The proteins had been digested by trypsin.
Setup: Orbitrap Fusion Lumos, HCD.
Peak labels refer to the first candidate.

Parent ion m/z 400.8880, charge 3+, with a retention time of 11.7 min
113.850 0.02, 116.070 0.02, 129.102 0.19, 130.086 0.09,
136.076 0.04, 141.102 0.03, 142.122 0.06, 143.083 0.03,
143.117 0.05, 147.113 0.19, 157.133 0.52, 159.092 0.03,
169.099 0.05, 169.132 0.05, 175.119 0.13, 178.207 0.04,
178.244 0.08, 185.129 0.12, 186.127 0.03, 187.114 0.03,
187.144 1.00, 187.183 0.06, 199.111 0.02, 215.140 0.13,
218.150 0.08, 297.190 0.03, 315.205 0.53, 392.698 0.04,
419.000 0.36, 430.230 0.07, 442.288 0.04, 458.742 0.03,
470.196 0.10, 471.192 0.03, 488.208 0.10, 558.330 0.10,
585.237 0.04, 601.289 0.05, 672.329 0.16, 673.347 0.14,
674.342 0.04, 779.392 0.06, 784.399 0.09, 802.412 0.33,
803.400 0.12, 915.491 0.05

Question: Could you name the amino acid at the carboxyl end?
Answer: Lysine, K.

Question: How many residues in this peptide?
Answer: It has 11 residues.

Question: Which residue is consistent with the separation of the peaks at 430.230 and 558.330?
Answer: The match is lysine (K): gap 128.100, residue mass 128.095.

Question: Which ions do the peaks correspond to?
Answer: 147.113 [y1+], 218.150 [y2+], 315.205 [y3+], 430.230 [y4+], 558.330 [y5+], 673.347 [y6+], 915.491 [y8+], 215.140 [b2+], 129.102 [y1-H2O+], 130.086 [y1-NH3+], 784.399 [y7-H2O+], 392.698 [y7-H2O++], 187.144 [a2+], 141.102 [internal-PA-CO], 157.133 [internal-IA-CO], 169.099 [internal-PA], 185.129 [internal-IA]

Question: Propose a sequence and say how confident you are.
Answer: {"TIAIEDKDPAK": "99%"}